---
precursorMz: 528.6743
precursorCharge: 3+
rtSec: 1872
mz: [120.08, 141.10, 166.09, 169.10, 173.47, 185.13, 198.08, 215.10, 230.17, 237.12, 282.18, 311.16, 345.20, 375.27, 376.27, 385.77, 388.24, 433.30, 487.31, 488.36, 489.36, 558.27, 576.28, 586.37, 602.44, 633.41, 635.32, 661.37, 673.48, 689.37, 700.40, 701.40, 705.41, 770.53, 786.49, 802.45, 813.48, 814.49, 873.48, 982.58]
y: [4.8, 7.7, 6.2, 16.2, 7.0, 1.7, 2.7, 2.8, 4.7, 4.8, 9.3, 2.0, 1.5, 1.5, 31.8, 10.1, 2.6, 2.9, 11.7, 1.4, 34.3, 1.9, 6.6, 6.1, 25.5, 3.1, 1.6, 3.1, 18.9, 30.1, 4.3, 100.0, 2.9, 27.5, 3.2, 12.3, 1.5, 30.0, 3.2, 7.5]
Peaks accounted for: [(376.27, "y1 +K[+229.1629]"), (489.36, "y2 +I"), (602.44, "y3 +L"), (673.48, "y4 +A"), (770.53, "y5 +P"), (385.77, "y5(2+)"), (388.24, "b2 +[+229.1629]-GT"), (487.31, "b3 +V"), (586.37, "b4 +V"), (701.40, "b5 +D"), (814.49, "b6 +I"), (982.58, "b8 +PA"), (786.49, "a6"), (141.10, "int. PA-28"), (169.10, "int. PA"), (185.13, "int. AL"), (215.10, "int. VD"), (282.18, "int. IPA"), (230.17, "cleaved tag")]
Peptide candidates:
#1 [+229.1629]-GTVVDIPALIK[+229.1629] (secure, 99%)
Modifications: a TMT 6/10/11-plex tag on the N-terminus and a TMT 6/10/11-plex tag on K11
Formula: C68[13C]8H132N14[15N]2O19
Theoretical neutral mass: 1583.0064 Da
Mass error: -3.3 ppm
Intensity explained: 77%
Protein's organism: Chaetomium thermophilum

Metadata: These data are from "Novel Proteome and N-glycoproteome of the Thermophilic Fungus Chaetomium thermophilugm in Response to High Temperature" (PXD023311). Organism of origin: Thermochaetoides thermophila. Experimental condition: strain: CGMCC 3.17990; material: mycelium; medium: CCM medium; time: 3 days growth; temperature: 30, 50 and 55 °C mixed in one TMT set; fraction: 16. The protease used was trypsin. Instrument: Q Exactive Plus; fragmentation: HCD.